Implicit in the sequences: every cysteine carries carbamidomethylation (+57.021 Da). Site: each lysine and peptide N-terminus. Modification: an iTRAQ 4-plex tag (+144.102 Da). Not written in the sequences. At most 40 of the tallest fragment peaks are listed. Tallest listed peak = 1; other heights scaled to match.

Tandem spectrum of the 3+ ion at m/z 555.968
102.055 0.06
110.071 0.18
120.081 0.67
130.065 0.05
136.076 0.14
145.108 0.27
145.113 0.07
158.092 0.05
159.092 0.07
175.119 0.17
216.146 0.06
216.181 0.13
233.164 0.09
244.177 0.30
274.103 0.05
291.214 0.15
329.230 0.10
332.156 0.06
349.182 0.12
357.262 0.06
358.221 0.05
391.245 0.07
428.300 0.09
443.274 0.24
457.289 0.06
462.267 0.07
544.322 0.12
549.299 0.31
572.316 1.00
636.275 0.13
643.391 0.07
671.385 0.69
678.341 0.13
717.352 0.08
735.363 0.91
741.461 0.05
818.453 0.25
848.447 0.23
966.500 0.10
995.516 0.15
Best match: ALNEVFIGESLSSR
Certainty: confident, 99%
Modifications: only the fixed ones
Elemental formula: C70[13C]3H120N19[15N]O24
Share of listed intensity explained: 77%
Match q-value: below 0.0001
Measured neutral mass: 1664.882 Da
Peaks accounted for: y1 175.119 | y3 349.182 | y4 462.267 | y5 549.299 | y6 678.341 | y7 735.363 | y8 848.447 | y9 995.516 | b1 216.146 | b2 329.230 | b3 443.274 | b4 572.316 | b5 671.385 | b6 818.453 | y1-NH3 158.092 | y3-NH3 332.156 | y7-H2O 717.352 | a4 544.322 | a5 643.391 | internal-GES 274.103 | imm(E) 102.055 | imm(F) 120.081 | intact tag 145.108

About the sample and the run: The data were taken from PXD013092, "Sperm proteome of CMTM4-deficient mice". Biological source: Mus musculus. Sample conditions: material: sperm; itraq mix: Cmtm4 knockout and wild type. Enzyme: trypsin. What were the spectra measured on? Q Exactive.